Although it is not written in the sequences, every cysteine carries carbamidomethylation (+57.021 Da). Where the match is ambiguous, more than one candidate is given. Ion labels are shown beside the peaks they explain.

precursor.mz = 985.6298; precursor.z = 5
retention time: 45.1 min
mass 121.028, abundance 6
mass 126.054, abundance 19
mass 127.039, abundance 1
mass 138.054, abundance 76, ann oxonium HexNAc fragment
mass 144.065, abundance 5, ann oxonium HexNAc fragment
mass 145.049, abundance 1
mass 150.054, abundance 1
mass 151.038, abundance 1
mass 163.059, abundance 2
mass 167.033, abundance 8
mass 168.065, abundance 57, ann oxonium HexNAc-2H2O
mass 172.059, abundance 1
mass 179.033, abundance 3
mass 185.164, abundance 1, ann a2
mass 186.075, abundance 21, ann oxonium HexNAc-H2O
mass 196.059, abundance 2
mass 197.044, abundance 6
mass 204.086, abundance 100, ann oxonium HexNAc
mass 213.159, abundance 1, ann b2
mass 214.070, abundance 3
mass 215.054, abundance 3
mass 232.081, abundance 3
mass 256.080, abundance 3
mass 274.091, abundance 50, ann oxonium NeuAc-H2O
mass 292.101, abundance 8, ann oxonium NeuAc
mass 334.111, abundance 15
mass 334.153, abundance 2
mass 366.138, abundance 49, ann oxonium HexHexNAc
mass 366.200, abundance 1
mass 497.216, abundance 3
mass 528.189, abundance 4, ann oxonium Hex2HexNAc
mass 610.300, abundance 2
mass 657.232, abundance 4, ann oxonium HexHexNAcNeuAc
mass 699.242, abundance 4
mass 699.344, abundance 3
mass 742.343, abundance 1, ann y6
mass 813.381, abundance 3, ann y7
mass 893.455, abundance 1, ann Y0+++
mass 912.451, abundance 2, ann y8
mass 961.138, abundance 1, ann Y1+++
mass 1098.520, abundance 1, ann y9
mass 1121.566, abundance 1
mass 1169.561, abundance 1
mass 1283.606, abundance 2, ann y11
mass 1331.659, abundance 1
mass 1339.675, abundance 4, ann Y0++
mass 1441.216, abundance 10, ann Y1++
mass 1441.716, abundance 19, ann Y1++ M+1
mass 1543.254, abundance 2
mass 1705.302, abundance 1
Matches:
- VLGN[+2245.7990]DSQVNLELINAWVAENTNHK (0.90)
Modified residues: an N-glycan of composition HexNAc5Hex4NeuAc2 on N4 | Calculated monoisotopic mass: 4923.1450 Da | Precursor error: -6.6 ppm | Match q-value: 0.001

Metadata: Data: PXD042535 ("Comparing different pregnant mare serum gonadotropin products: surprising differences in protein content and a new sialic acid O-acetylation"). The sample originates from Equus caballus. Experimental condition: material: pregnant mare serum gonadotropin product; product: company B. The digesting enzyme was trypsin. Mass spectrometer used: Q Exactive.